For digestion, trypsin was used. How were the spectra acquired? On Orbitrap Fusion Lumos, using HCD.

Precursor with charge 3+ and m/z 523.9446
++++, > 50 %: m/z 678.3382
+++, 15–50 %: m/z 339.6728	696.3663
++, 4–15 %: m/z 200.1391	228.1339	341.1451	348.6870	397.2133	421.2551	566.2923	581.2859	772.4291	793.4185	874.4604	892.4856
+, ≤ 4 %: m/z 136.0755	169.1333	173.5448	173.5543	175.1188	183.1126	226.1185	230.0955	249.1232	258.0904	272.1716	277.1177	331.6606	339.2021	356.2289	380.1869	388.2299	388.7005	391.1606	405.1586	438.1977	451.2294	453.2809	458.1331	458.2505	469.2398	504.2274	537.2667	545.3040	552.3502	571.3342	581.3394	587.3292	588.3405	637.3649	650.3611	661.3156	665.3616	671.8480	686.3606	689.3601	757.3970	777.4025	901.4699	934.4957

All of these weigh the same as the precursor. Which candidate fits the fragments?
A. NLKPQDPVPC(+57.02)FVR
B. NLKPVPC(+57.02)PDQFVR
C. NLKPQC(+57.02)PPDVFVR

Candidate A. Count the b and y ions that match: 17 for A, 7 for B and 7 for C.

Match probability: 0.99
Peaks accounted for: y1 175.1188; a2 200.1391; internal PQ 226.1185; b2 228.1339; internal PC(+57.02)-CO 230.0955; internal PC(+57.02) 258.0904; b3-NH3 339.2021; y5^2 339.6728; internal PQD 341.1451; b6^2 348.6870; b3 356.2289; b7-NH3^2 388.7005; b7^2 397.2133; internal PC(+57.02)F 405.1586; y3 421.2551; internal PQDP 438.1977; b4 453.2809; internal KPQD 469.2398; internal VPC(+57.02)F 504.2274; internal PQDPV 537.2667; y4 581.2859; b5 581.3394; y5-NH3 661.3156; y11^2 671.8480; y5 678.3382; b6 696.3663; y6 777.4025; b7 793.4185; y7 874.4604; b8 892.4856